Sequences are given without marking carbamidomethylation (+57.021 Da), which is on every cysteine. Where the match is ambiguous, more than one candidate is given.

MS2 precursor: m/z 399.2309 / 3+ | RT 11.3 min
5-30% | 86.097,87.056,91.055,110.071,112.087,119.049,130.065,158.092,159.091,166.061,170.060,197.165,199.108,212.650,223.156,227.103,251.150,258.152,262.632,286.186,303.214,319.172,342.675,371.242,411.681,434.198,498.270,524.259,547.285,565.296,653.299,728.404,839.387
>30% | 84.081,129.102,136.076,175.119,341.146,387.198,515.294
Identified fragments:
303.214,y2 +RK
515.294,y4 +PD
258.152,y4++
728.404,y6 +NV
129.102,y1-H2O
286.186,y2-NH3
498.270,y4-NH3
565.296,b5-NH3
84.081,immonium K-NH3
86.097,immonium L/I
87.056,immonium N
112.087,immonium R-NH3
Leading candidate: KIPENVPDRK (good, 90%)
Modifications: none
Chemical formula: C52H90N16O16
Monoisotopic mass: 1194.6721 Da
Backbone bonds with an ion: 3 of 9
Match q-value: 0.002
Precursor neutral mass: 1194.671 Da
Residues the ladder does not order: K1-E4, N5-V6, P7-D8, R9-K10

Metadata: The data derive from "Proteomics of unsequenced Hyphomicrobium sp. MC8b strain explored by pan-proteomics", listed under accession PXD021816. The specimen is from Hyphomicrobium sp. MC8b. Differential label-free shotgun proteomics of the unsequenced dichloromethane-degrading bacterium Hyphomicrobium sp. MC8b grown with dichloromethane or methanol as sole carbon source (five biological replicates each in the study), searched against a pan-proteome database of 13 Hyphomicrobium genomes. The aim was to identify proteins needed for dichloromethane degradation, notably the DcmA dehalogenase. Sample conditions: strain: MC8b; material: cells; medium: mineral minimal medium; time: exponential phase; genome: PRJEB40967. The peptides result from digestion with trypsin. MS/MS acquired on Q Exactive HF.